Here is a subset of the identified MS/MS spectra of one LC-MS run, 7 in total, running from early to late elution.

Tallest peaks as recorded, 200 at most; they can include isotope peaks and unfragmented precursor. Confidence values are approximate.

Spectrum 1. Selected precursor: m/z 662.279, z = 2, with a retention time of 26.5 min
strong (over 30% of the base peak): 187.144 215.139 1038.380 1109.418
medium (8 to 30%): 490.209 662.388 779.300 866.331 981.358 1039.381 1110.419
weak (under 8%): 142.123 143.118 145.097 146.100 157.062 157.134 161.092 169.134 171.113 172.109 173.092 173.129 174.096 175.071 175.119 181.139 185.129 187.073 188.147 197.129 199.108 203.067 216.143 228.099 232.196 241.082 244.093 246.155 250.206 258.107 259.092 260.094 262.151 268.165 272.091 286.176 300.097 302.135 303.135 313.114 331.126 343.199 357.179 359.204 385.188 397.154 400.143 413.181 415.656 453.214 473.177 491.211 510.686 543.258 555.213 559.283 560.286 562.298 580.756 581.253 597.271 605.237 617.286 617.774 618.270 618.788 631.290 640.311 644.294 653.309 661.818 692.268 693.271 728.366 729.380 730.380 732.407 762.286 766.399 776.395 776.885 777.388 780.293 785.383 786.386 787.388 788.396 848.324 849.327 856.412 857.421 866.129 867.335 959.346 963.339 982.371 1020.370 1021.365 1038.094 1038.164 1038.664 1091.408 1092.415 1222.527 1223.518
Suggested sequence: TLAGDSSSDC[+125.0477]SR, fairly confident
Peaks accounted for: [(187.144, "a2"), (1109.418, "y10"), (215.139, "b2"), (1038.380, "y9"), (1110.419, "y10+i"), (866.331, "y7"), (1039.381, "y9+i"), (779.300, "y6"), (490.209, "y3"), (981.358, "y8"), (867.335, "y7+i"), (692.268, "y5"), (188.147, "a2+i"), (1091.408, "y10-H2O"), (605.237, "y4"), (175.119, "y1"), (286.176, "b3"), (244.093, "AGD internal"), (216.143, "b2+i"), (1092.415, "y10-H2O+i"), (693.271, "y5+i"), (185.129, "LA internal"), (157.134, "LA-CO internal"), (1020.370, "y9-H2O"), (1021.365, "y9-H2O+i"), (331.126, "AGDS internal"), (357.179, "LAGD internal"), (848.324, "y7-H2O"), (262.151, "y2"), (491.211, "y3+i"), (473.177, "y3-NH3"), (268.165, "b3-H2O"), (203.067, "DS internal"), (849.327, "y7-H2O+i"), (175.071, "SS internal"), (197.129, "b2-H2O"), (343.199, "b4"), (510.686, "y9-H2O(2+)"), (555.213, "y10(2+)"), (157.062, "SS-H2O internal")]

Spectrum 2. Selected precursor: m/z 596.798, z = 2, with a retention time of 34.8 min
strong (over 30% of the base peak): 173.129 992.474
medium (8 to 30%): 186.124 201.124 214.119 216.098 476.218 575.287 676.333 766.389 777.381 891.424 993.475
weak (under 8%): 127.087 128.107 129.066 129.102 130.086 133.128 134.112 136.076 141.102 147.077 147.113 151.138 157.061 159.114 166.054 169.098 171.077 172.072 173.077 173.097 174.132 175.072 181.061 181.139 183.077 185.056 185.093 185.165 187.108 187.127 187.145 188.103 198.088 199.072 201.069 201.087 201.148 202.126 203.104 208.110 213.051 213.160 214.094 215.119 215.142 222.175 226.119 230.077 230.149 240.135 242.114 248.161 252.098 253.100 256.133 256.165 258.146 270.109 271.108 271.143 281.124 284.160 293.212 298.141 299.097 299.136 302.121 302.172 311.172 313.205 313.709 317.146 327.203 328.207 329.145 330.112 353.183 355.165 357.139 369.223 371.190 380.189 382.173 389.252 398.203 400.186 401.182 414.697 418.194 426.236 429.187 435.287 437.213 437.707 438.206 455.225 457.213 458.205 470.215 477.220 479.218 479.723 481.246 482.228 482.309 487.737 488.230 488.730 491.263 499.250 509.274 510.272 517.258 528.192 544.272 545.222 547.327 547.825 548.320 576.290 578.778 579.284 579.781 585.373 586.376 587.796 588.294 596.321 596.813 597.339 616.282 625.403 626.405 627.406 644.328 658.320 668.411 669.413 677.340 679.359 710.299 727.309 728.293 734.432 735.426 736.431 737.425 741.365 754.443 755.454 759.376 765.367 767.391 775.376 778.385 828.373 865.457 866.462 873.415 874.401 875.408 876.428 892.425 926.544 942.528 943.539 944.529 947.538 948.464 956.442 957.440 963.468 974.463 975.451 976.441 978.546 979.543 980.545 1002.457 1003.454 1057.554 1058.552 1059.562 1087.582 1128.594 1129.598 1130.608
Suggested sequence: SITNTTVC[+125.0477]TK, fairly confident
Peaks accounted for: [(173.129, "a2"), (992.474, "y8"), (201.124, "b2"), (476.218, "y3"), (777.381, "y6"), (993.475, "y8+i"), (891.424, "y7"), (676.333, "y5"), (216.098, "TN internal"), (575.287, "y4"), (975.451, "y8-NH3"), (174.132, "a2+i"), (129.102, "y1-H2O"), (778.385, "y6+i"), (147.113, "y1"), (248.161, "y2"), (892.425, "y7+i"), (302.172, "b3"), (499.250, "b5-H2O"), (974.463, "y8-H2O"), (477.220, "y3+i"), (874.401, "y7-NH3"), (488.230, "y8-NH3(2+)"), (677.340, "y5+i"), (487.737, "y8-H2O(2+)"), (130.086, "y1-NH3"), (284.160, "b3-H2O"), (299.136, "TNT-H2O internal"), (576.290, "y4+i"), (437.213, "y7-H2O(2+)"), (398.203, "b4-H2O"), (317.146, "TNT internal"), (437.707, "y7-NH3(2+)"), (873.415, "y7-H2O"), (458.205, "y3-H2O"), (587.796, "prec-H2O(2+)"), (759.376, "y6-H2O"), (188.103, "TN-CO internal"), (198.088, "TN-H2O internal"), (658.320, "y5-H2O"), (875.408, "y7-NH3+i"), (202.126, "b2+i"), (517.258, "b5"), (588.294, "prec-H2O(2+)+i"), (185.093, "TT-H2O internal"), (380.189, "y6-H2O(2+)"), (418.194, "TNTT internal"), (203.104, "TT internal"), (230.149, "y2-H2O"), (438.206, "y7-NH3(2+)+i"), (330.112, "C[+125.0477]T internal"), (544.272, "y9-H2O(2+)"), (488.730, "y8-NH3(2+)+i")]

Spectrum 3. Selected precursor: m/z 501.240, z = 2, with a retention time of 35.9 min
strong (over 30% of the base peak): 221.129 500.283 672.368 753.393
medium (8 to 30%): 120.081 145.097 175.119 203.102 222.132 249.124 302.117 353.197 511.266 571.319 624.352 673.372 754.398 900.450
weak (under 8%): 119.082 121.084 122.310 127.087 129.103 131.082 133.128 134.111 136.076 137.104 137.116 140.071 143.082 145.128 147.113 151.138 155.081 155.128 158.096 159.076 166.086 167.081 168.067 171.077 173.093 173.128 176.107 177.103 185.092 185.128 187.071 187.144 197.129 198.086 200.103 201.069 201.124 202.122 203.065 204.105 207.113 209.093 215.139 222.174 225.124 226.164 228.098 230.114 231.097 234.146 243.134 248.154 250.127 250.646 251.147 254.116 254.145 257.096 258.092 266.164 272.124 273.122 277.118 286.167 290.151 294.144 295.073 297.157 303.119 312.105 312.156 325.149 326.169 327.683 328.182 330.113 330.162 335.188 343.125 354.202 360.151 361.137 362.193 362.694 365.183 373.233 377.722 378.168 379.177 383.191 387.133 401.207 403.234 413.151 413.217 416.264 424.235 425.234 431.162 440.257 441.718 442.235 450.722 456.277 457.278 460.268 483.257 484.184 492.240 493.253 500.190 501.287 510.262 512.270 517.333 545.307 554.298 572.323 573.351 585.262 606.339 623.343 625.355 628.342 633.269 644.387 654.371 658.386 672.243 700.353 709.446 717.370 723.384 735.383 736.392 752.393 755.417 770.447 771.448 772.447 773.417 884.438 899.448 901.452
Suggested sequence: TC[+125.0477]TAPLDR, fairly confident
Peaks accounted for: [(672.368, "y6"), (302.117, "a2"), (571.319, "y5"), (175.119, "y1"), (673.372, "y6+i"), (330.113, "b2"), (250.646, "y4(2+)"), (483.257, "y4-NH3"), (572.323, "y5+i"), (413.151, "b3-H2O"), (327.683, "y6-H2O(2+)"), (431.162, "b3"), (251.147, "y4(2+)+i"), (312.105, "b2-H2O"), (303.119, "a2+i"), (290.151, "y2"), (328.182, "y6-H2O(2+)+i"), (158.096, "y1-NH3"), (403.234, "y3"), (492.240, "prec-H2O(2+)"), (484.184, "b4-H2O"), (554.298, "y5-NH3"), (326.169, "PLD internal"), (286.167, "y5(2+)"), (273.122, "y2-NH3"), (450.722, "y7(2+)"), (441.718, "y7-H2O(2+)")]

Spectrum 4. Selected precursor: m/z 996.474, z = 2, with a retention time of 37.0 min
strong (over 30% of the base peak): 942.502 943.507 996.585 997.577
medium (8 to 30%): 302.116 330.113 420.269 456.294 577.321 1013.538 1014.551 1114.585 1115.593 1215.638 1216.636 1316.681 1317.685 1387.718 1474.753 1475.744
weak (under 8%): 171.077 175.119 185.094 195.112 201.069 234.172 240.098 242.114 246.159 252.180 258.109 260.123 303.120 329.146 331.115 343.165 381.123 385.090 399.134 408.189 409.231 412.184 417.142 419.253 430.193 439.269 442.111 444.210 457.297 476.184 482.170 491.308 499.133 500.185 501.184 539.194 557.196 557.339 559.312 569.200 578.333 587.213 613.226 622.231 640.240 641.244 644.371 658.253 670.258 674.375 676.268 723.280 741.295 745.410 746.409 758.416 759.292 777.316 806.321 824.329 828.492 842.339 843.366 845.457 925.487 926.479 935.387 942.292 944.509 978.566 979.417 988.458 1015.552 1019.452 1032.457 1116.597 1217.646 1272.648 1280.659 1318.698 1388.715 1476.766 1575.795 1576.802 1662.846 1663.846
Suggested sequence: TC[+125.0477]STSATTTAPSNSTPIAR, fairly confident
Peaks accounted for: [(942.502, "y9"), (943.507, "y9+i"), (1013.538, "y10"), (1316.681, "y13"), (1114.585, "y11"), (1215.638, "y12"), (1317.685, "y13+i"), (1216.636, "y12+i"), (1115.593, "y11+i"), (456.294, "y4"), (1474.753, "y15"), (1387.718, "y14"), (330.113, "b2"), (302.116, "a2"), (1475.744, "y15+i"), (1388.715, "y14+i"), (944.509, "y9+2i"), (175.119, "y1"), (399.134, "b3-H2O"), (1318.698, "y13+2i"), (1662.846, "y17"), (500.185, "b4-H2O"), (1663.846, "y17+i"), (1116.597, "y11+2i"), (658.253, "b6-H2O"), (1217.646, "y12+2i"), (845.457, "y8"), (457.297, "y4+i"), (557.339, "y5"), (417.142, "b3"), (925.487, "y9-NH3"), (644.371, "y6"), (759.292, "b7-H2O"), (1575.795, "y16"), (676.268, "b6"), (1576.802, "y16+i"), (439.269, "y4-NH3"), (587.213, "b5-H2O"), (242.114, "TSA-H2O internal"), (303.120, "a2+i"), (758.416, "y7"), (331.115, "b2+i"), (777.316, "b7"), (185.094, "PS internal"), (246.159, "y2"), (501.184, "b4-H2O+i"), (979.417, "b9"), (260.123, "TSA internal")]

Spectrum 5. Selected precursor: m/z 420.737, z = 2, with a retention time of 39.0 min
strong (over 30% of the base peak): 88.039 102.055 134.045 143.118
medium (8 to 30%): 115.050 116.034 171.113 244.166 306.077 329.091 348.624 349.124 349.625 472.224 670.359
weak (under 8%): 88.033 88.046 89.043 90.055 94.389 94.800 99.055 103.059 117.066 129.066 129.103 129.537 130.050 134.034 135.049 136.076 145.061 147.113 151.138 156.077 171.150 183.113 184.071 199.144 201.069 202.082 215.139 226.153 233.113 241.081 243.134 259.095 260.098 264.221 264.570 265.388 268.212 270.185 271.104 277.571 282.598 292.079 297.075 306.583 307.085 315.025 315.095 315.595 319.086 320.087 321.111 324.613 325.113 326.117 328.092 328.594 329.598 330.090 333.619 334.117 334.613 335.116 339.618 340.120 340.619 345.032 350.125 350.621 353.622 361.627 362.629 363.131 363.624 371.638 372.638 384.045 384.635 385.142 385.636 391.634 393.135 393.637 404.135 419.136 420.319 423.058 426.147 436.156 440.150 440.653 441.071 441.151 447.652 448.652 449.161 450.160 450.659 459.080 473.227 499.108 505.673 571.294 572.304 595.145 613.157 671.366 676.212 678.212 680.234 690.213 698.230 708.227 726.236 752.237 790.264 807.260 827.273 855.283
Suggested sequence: AVVVC[+125.0477]PK, fairly confident
Peaks accounted for: [(143.118, "a2"), (244.166, "y2"), (670.359, "y5"), (472.224, "y3"), (171.113, "b2"), (571.294, "y4"), (671.366, "y5+i"), (129.103, "y1-H2O"), (147.113, "y1"), (473.227, "y3+i"), (270.185, "b3")]

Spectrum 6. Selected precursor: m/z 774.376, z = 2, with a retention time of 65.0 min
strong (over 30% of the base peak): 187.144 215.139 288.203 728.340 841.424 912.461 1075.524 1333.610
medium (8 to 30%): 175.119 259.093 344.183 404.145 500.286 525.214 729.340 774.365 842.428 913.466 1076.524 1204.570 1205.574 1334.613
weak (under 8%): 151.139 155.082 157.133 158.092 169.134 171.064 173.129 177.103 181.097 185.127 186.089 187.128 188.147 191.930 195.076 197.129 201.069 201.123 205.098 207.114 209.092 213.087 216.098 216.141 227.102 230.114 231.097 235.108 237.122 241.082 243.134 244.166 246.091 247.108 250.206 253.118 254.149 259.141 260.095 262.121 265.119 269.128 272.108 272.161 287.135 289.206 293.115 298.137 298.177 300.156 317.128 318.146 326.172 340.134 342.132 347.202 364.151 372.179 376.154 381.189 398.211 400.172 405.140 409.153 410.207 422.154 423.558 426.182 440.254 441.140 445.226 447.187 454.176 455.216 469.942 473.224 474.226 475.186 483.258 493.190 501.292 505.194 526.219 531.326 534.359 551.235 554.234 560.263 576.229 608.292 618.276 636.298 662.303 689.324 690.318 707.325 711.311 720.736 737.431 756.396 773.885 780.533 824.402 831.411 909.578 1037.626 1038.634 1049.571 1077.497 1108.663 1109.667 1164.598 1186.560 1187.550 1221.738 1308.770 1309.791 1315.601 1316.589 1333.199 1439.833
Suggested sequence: TIEEYAIC[+125.0477]PDLR, fairly confident
Peaks accounted for: [(187.144, "a2"), (288.203, "y2"), (912.461, "y7"), (1333.610, "y10"), (1075.524, "y8"), (215.139, "b2"), (841.424, "y6"), (728.340, "y5"), (1334.613, "y10+i"), (1204.570, "y9"), (259.093, "EE internal"), (1076.524, "y8+i"), (913.466, "y7+i"), (344.183, "b3"), (500.286, "y4"), (1205.574, "y9+i"), (842.428, "y6+i"), (175.119, "y1"), (404.145, "EEY-H2O internal"), (729.340, "y5+i"), (473.224, "b4"), (231.097, "EE-CO internal"), (188.147, "a2+i"), (422.154, "EEY internal"), (241.082, "EE-H2O internal"), (483.258, "y4-NH3"), (1315.601, "y10-H2O"), (493.190, "EEYA internal"), (243.134, "IE internal"), (213.087, "PD internal"), (326.172, "b3-H2O"), (289.206, "y2+i"), (235.108, "YA internal"), (185.127, "AI internal"), (711.311, "y5-NH3"), (474.226, "b4+i"), (197.129, "b2-H2O"), (216.141, "b2+i"), (501.292, "y4+i"), (1186.560, "y9-H2O"), (618.276, "b5-H2O"), (207.114, "YA-CO internal"), (265.119, "EY-CO internal"), (445.226, "a4"), (455.216, "b4-H2O"), (707.325, "b6"), (260.095, "EE internal+i"), (372.179, "IEE internal"), (293.115, "EY internal"), (364.151, "EYA internal"), (824.402, "y6-NH3"), (157.133, "AI-CO internal"), (158.092, "y1-NH3")]

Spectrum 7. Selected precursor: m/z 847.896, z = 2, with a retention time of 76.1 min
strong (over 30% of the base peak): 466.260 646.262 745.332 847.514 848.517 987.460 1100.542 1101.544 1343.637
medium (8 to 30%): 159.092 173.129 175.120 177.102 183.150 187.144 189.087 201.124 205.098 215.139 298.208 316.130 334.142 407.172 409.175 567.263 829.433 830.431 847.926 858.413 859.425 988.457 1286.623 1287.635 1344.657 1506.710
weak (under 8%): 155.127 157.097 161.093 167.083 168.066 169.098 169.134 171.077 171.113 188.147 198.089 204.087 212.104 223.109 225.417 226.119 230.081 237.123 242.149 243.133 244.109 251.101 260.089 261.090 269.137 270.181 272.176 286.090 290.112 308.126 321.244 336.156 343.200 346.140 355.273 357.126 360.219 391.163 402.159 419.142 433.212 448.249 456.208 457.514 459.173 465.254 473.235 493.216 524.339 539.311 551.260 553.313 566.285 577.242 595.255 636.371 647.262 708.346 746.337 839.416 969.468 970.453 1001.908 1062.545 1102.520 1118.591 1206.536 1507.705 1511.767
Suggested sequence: TSYGWIEIVGC[+125.0477]ADR, fairly confident
Peaks accounted for: [(987.460, "y8"), (1100.542, "y9"), (1343.637, "y11"), (646.262, "y5"), (745.332, "y6"), (1101.544, "y9+i"), (159.092, "imm. W"), (858.413, "y7"), (988.457, "y8+i"), (175.120, "y1"), (1286.623, "y10"), (334.142, "b3-H2O"), (215.139, "IE-CO internal"), (407.172, "YGW internal"), (1287.635, "y10+i"), (1506.710, "y12"), (409.175, "b4"), (189.087, "b2"), (270.181, "IVG internal"), (357.126, "GC[+125.0477]A internal"), (244.109, "GW internal"), (647.262, "y5+i"), (161.093, "a2"), (746.337, "y6+i"), (171.077, "b2-H2O"), (577.242, "b5-H2O"), (595.255, "b5"), (243.133, "IE internal"), (1507.705, "y12+i"), (708.346, "b6"), (391.163, "b4-H2O"), (290.112, "SYG-H2O internal"), (308.126, "SYG internal"), (157.097, "VG internal")]

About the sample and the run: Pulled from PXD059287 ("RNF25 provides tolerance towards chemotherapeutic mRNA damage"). Material from Homo sapiens was analysed. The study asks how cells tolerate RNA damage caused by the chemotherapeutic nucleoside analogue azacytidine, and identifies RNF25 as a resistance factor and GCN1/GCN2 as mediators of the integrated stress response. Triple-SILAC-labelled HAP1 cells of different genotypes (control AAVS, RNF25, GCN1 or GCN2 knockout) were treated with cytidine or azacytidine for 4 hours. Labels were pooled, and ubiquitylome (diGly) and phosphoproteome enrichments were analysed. The sample: strain: HAP1; material: cells; dose: 5 µM; time: 4 hours; extract: diGly (ubiquitin remnant) peptide enrichment. The peptides result from digestion with trypsin. Precursors were fragmented using HCD; instrument: Q Exactive Plus.